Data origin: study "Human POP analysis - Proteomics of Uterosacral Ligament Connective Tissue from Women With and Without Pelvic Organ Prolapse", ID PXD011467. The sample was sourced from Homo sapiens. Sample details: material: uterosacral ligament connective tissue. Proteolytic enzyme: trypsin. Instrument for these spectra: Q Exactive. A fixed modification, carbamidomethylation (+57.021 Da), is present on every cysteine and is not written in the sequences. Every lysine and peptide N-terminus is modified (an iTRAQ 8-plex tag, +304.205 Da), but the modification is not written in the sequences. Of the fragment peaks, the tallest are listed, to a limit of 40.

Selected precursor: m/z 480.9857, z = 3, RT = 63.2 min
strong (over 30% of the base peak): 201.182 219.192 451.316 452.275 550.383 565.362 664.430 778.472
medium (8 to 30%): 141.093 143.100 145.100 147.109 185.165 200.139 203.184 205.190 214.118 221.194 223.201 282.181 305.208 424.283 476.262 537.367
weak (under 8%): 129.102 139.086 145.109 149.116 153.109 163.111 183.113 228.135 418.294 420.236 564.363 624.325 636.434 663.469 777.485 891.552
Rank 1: FLVNLVK
Conf.: almost certain, 99%
PTMs: only the fixed ones; Error: +1.9 ppm; Explained intensity: 65%; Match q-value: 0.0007; Residues whose order the peaks leave open: none
Annotated peaks:
y1 +K 451.316
y2 +V 550.383
y3 +L 663.469
b1 +F 452.275
b2 +L 565.362
b3 +V 664.430
b4 +N 778.472
b5 +L 891.552
a1 424.283
a2 537.367
a3 636.434
int. NL-CO 200.139
int. VN 214.118
int. NL 228.135
tag ion 305.208